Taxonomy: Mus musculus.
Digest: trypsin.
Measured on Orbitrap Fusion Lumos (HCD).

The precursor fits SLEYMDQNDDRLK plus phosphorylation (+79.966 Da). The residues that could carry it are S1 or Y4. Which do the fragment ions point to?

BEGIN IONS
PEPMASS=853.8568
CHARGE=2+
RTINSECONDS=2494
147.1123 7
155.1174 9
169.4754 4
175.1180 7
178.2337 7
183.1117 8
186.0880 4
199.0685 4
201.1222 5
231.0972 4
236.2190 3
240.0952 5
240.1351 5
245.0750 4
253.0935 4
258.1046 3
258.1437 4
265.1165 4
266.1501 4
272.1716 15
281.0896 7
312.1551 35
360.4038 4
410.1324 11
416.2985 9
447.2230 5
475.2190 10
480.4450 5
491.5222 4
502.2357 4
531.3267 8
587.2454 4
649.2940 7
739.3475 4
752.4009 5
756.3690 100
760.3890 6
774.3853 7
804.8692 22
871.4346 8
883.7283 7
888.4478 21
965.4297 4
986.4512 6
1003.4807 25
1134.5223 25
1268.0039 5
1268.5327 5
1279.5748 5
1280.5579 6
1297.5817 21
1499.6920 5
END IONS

S1 is the modified position, so the peptide reads S(ph)LEYMDQNDDRLK. Looking at b(3) at 410.1324, y(10)++ at 649.2940 and y(10) at 1297.5817, the match is with S1, not with Y4.

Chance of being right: 0.99
Assignments: 147.1123: y(1), 183.1117: b(2)-H3PO4, 253.0935: a(2), 281.0896: b(2), 312.1551: b(3)-H3PO4, 410.1324: b(3), 416.2985: y(3), 475.2190: b(4)-H3PO4, 502.2357: y(8)++, 531.3267: y(4), 649.2940: y(10)++, 760.3890: y(6), 804.8692: p-H3PO4++, 871.4346: y(7)-NH3, 888.4478: y(7), 986.4512: y(8)-NH3, 1003.4807: y(8), 1134.5223: y(9), 1279.5748: y(10)-H2O, 1280.5579: y(10)-NH3, 1297.5817: y(10)